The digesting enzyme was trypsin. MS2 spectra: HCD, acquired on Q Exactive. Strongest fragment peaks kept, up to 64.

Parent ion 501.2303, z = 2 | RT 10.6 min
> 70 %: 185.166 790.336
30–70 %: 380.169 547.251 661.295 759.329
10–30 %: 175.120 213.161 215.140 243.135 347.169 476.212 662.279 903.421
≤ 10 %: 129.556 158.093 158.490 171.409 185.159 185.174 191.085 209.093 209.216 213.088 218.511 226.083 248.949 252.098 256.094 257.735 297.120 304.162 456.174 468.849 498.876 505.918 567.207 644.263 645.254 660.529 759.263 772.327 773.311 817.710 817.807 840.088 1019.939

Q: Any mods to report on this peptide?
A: None.

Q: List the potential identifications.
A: LEPDNEER
Certainty: 0.99

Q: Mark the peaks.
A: y1-NH3 at 158.093; y1 at 175.120; a2 at 215.140; b2 at 243.135; y2 at 304.162; y6(2+) at 380.169; internal EPDN at 456.174; y4 at 547.251; y5-H2O at 644.263; y5-NH3 at 645.254; y5 at 662.279; y6 at 759.329
Likely co-fragmented peptide: VIENAEGDR, 2+, precursor 501.75. Ions: b2 at 213.161; y3 at 347.169; y4 at 476.212; y6 at 661.295; y7 at 790.336; y8 at 903.421